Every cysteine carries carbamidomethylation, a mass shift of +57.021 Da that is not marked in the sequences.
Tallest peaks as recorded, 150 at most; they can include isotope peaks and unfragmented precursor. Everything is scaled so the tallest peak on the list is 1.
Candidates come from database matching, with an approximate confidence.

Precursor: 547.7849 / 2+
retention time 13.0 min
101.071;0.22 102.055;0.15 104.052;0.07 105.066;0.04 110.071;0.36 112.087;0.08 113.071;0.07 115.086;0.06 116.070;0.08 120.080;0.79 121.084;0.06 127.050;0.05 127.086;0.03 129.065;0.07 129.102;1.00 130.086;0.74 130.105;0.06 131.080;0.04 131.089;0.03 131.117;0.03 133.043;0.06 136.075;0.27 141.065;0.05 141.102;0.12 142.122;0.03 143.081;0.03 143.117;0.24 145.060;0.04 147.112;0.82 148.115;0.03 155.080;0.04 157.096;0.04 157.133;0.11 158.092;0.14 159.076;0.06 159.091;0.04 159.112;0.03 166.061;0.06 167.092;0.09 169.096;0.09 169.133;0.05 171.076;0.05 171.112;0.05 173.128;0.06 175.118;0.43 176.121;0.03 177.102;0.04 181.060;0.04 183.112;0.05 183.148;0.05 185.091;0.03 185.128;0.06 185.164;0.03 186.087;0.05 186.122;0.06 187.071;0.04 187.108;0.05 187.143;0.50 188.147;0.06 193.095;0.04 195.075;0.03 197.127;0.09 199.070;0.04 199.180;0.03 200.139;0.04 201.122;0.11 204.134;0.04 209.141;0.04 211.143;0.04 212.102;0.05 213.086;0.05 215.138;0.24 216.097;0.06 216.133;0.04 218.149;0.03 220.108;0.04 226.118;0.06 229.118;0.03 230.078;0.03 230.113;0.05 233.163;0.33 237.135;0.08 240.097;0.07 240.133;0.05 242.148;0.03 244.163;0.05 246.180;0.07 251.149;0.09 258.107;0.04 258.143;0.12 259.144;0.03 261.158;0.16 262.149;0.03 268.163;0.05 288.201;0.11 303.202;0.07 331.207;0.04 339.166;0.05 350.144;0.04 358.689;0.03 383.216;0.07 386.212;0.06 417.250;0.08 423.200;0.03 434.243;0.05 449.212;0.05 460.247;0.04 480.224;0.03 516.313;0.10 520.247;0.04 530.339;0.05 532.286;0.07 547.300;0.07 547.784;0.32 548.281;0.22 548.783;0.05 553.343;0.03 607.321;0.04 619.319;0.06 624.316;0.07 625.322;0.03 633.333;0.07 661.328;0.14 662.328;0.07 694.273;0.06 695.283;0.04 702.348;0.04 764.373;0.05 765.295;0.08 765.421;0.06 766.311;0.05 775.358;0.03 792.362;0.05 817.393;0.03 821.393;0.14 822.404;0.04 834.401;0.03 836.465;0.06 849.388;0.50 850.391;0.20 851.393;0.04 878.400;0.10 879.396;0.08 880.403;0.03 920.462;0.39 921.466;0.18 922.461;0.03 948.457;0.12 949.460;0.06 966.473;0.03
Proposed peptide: FLRDEMGVK
Match confidence: almost certain, 99%
Chemical formula: C48H79N13O14S; Share of listed intensity explained: 47%; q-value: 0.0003; Order not fixed by the main ion series: F1-L2, R3-D4
Peak annotations:
Imm-E 102.055
Imm-M 104.052
Imm-R-NH3 112.087
Imm-F 120.080
Imm-F M+1 121.084
y1-H2O+ 129.102
y1-NH3+ 130.086
y1-H2O+ M+1 130.105
y1-NH3+ M+1 131.089
y1+ 147.112
y1+ M+1 148.115
a2+ 233.163
y2+ 246.180
b2+ 261.158
y3+ 303.202
y4+ 434.243
b4+ 532.286
precursor++ 547.784
precursor++ M+1 548.281
precursor++ M+2 548.783
a5+ 633.333
b5+ 661.328
b5+ M+1 662.328
a6+ 764.373
b6+ 792.362
a7+ 821.393
b7+ 849.388
b7+ M+1 850.391
b7+ M+2 851.393
a8+ 920.462
a8+ M+1 921.466
a8+ M+2 922.461
b8+ 948.457
b8+ M+1 949.460

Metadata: Digestion enzyme: trypsin. Spectra from Q Exactive HF, fragmentation method HCD.